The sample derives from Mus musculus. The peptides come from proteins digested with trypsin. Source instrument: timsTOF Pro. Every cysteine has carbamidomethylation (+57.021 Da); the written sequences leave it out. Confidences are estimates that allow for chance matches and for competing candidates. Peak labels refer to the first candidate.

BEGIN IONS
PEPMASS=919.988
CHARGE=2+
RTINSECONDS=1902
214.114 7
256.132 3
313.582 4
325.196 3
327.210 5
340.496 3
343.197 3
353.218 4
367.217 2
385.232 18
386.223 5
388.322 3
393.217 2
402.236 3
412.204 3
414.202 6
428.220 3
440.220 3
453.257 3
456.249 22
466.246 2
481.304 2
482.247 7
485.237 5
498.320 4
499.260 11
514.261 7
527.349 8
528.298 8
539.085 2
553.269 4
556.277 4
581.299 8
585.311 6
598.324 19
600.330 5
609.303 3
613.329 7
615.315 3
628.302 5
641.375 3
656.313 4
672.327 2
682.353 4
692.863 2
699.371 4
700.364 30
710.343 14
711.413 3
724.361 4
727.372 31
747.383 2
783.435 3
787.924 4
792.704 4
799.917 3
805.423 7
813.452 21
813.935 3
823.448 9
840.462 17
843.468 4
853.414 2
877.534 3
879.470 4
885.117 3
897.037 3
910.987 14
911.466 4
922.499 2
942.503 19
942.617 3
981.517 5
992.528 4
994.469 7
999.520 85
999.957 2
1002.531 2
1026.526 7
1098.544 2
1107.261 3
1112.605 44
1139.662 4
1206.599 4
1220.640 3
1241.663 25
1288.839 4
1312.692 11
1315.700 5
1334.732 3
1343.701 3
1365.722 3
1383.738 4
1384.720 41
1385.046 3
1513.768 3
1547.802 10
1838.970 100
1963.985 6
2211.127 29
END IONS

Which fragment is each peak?
613.329 is y5; 700.364 is y6 +S; 813.452 is y7 +I; 942.503 is y8 +E; 999.520 is y9 +G; 1112.605 is y10 +L; 1241.663 is y11 +E; 1312.692 is y12 +A; 1383.738 is y13 +A; 327.210 is b3 +VNL; 456.249 is b4 +E; 598.324 is b6 +AA; 727.372 is b7 +E; 840.462 is b8 +L; 1026.526 is b10 +GE; 367.217 is y3-H2O; 682.353 is y6-H2O; 981.517 is y9-H2O; 1365.722 is y13-H2O; 581.299 is b6-NH3; 710.343 is b7-NH3; 879.470 is b9-H2O; 699.371 is a7; 910.987 is p-H2O(2+); 911.466 is p-NH3(2+); 1838.970 is p; 428.220 is NLEA internal

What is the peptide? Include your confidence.
VNLEAAELGEISDIHTK
Match confidence: high
Alternative assignments: -

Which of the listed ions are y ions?
y5, y6, y7, y8, y9, y10, y11, y12 and y13.

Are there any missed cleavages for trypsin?
It has none.

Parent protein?
Serine/threonine-protein kinase TBK1 (Tbk1, Q9WUN2), residues 488 to 504.

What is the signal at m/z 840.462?
That peak, m/z 840.462, is b8: the first 8 residues (VNLEAAEL), charge 1+.